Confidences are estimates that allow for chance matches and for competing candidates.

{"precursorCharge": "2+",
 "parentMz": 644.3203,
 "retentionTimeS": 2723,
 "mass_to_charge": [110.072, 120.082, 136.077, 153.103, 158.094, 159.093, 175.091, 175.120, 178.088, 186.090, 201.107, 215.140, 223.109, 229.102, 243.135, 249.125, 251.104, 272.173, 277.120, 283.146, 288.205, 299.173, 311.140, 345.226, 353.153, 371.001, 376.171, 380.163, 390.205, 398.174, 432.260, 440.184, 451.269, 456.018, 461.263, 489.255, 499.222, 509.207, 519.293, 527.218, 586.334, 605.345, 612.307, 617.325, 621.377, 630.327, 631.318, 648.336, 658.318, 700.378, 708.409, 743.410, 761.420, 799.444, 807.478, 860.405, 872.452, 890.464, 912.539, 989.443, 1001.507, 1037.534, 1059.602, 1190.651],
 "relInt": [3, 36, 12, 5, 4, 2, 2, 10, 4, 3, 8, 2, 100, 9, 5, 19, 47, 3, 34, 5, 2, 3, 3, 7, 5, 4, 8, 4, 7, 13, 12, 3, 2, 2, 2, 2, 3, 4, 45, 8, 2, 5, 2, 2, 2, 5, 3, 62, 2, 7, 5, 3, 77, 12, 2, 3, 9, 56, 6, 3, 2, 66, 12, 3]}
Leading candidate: SYFELESSGLR
Reliability: firm
Runners-up: -
Modified residues: none
Monoisotopic mass: 1286.6143 Da
Share of listed intensity explained: 83%
Bonds covered: 9 of 10
From protein: Protein kinase C-binding protein NELL1 (NELL1, Q92832)
Location: 112-122
Species: Homo sapiens
Observed mass: 1286.626 Da
Stretches of unproven order: S1-Y2
Ion assignments: y1 at 175.120, y2 at 288.205, y3 at 345.226, y4 at 432.260, y5 at 519.293, y6 at 648.336, y7 at 761.420, y8 at 890.464, y9 at 1037.534, b2 at 251.104, b3 at 398.174, b4 at 527.218, y1-NH3 at 158.094, y6-H2O at 630.327, y7-H2O at 743.410, y8-H2O at 872.452, b3-H2O at 380.163, b4-H2O at 509.207, a2 at 223.109, a4 at 499.222, internal EL-CO at 215.140, internal EL at 243.135, internal FE-CO at 249.125, internal FE at 277.120, internal YF-CO at 283.146, internal YF at 311.140, internal FEL at 390.205, internal YFE at 440.184, immonium F at 120.082, immonium Y at 136.077

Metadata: The sample was obtained from Homo sapiens. Ions fragmented via HCD.